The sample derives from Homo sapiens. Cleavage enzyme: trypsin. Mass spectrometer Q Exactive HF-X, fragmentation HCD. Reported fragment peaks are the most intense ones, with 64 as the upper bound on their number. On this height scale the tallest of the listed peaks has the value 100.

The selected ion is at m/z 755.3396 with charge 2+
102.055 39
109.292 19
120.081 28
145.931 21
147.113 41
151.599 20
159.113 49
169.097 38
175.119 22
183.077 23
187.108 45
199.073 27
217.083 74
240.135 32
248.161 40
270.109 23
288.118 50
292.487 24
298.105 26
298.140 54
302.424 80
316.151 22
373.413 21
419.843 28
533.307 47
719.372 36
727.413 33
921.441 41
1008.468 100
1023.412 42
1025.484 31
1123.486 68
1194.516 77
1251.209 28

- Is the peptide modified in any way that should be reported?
  The answer is yes: deamidation on N8.

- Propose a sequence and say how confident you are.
  VSEADSSN[Deamidated]ADWVTK - confident

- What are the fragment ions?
  102.055 (imm. E), 147.113 (y(1)), 159.113 (a(2)), 169.097 (b(2)-H2O), 187.108 (b(2)), 199.073 (SE-H2O internal), 217.083 (SE internal), 248.161 (y(2)), 270.109 (SEA-H2O internal), 288.118 (SEA internal), 298.140 (b(3)-H2O), 316.151 (b(3)), 533.307 (y(4)), 719.372 (y(6)), 921.441 (y(8)), 1008.468 (y(9)), 1123.486 (y(10)), 1194.516 (y(11))

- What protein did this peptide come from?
  Complement factor B (CFB, P00751), residues 324 to 337.

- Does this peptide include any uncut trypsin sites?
  No missed sites.

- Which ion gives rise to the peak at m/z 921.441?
  Peak m/z 921.441 -> y(8): the last 8 residues (SNADWVTK), charge 1+.

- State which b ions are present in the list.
  b2 and b3.